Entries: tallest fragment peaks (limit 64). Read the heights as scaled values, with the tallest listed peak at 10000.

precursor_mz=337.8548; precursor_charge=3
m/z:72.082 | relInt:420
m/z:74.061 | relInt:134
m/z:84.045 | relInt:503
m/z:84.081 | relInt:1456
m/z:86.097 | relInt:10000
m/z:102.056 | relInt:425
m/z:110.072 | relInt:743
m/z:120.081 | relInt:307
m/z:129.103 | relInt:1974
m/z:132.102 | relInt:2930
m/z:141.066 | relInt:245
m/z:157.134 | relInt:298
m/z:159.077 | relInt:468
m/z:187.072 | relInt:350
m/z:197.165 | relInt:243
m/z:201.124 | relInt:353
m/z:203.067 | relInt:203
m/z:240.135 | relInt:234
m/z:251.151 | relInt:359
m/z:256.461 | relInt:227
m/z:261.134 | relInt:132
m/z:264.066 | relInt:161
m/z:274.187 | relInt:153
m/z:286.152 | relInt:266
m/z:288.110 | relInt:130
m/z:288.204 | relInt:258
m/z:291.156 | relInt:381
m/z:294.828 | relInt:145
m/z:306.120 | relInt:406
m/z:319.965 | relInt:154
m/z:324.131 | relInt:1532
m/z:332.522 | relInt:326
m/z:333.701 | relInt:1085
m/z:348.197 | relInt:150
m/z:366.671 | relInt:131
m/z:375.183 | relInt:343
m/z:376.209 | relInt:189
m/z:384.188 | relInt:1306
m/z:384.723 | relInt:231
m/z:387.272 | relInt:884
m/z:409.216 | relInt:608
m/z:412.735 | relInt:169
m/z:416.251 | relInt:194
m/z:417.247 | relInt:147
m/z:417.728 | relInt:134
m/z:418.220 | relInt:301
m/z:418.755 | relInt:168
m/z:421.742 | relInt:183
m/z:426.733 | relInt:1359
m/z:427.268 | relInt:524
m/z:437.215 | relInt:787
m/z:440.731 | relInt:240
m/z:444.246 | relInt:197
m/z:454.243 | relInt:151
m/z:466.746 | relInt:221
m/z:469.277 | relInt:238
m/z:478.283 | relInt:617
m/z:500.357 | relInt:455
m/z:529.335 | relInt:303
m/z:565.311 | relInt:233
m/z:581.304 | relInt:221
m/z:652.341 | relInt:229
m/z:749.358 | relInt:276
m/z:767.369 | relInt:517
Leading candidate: GEHLKSDLL
How sure: 0.99
Modified residues: none; Theoretical neutral mass: 1010.5397 Da; Precursor error: +2.9 ppm; Matched intensity: 61%; Bond coverage: 7 of 8; Protein: Myosin-10 (MYH10, P35580); Position in protein: 292-300; Observed mass: 1010.543 Da; Stretches of unproven order: G1-E2
Assigned peaks: 84.045 is immonium E-H2O | 84.081 is immonium K-NH3 | 86.097 is immonium L/I | 102.056 is immonium E | 110.072 is immonium H | 132.102 is y1 | 159.077 is a2 | 187.072 is b2 | 203.067 is internal SD | 251.151 is internal HL | 306.120 is b3-H2O | 324.131 is b3 | 375.183 is b7-H2O²⁺ | 384.188 is b7²⁺ | 437.215 is b4 | 440.731 is b8²⁺ | 444.246 is internal LKSD | 565.311 is b5 | 652.341 is b6 | 749.358 is b7-H2O | 767.369 is b7

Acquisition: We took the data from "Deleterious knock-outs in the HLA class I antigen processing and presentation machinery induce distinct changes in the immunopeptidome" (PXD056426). The sample is from Homo sapiens. Sample details: strain: HAP1; material: cultured cells; extract: HLA class I immunopeptides (W6/32 immunoprecipitation). The spectra come from peptides that were not subjected to protease digestion. Spectra from Q Exactive HF, fragmentation method HCD.